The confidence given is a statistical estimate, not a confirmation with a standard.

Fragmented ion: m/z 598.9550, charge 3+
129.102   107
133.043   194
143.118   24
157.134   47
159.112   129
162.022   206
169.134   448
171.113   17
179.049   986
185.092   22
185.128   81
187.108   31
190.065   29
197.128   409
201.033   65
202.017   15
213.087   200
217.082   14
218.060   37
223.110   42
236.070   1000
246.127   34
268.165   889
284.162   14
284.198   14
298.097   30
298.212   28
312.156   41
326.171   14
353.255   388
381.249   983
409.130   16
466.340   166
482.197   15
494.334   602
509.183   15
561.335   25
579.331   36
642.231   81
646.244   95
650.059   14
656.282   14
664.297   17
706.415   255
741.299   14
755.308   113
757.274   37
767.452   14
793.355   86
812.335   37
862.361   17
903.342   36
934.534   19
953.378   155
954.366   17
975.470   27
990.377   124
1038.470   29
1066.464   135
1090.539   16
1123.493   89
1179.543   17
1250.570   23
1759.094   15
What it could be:
- PVAILPDVSEQHC(cam)IGC(cam) (confidence 99%)
Chemical formula: C76H123N21O25S2; Theoretical neutral mass: 1793.8440 Da; Error: -0.5 ppm; Intensity explained: 83%; Backbone bonds with an ion: 11 of 15; From protein: 4Fe-4S ferredoxin iron-sulfur binding domain protein (NVIE_020610, A0A060HLF0); Residues: 2-17; Taxon: Nitrososphaera viennensis; Neutral mass: 1793.843 Da; Order not shown by the fragments: P1-V2, P6-D7, E10-Q11, C13-I14
Fragment matches: 236.07 [y2], 179.05 [y1], 381.25 [b4], 268.17 [b3], 494.33 [b5], 169.13 [a2], 197.13 [b2], 353.26 [a4], 706.42 [b7], 213.09 [internal PD], 133.04 [immonium C(cam)], 466.34 [a5], 159.11 [internal VS-CO], 990.38 [y8], 646.24 [y5], 185.13 [internal AI], 157.13 [internal AI-CO], 312.16 [internal PDV], 218.06 [y2-H2O], 757.27 [y6-NH3], 903.34 [y7], 187.11 [internal VS], 298.10 [internal HC(cam)], 298.21 [internal AIL], 143.12 [internal VA-CO], 185.09 [internal PD-CO], 171.11 [internal VA], 509.18 [y4], 482.20 [internal SEQH], 326.17 [internal LPD], 217.08 [internal SE], 284.20 [internal VAI]

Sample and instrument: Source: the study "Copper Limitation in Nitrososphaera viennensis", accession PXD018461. Source organism: Nitrososphaera viennensis EN76. Experimental condition: strain: EN76; material: cells; treatment: copper limitation (TETA chelator); time: 13 days; extract: TRIzol protein extract. enzyme=trypsin. Measured on Q Exactive Plus. Fragment peaks have been charge-reduced to 1+ wherever their charge could be determined.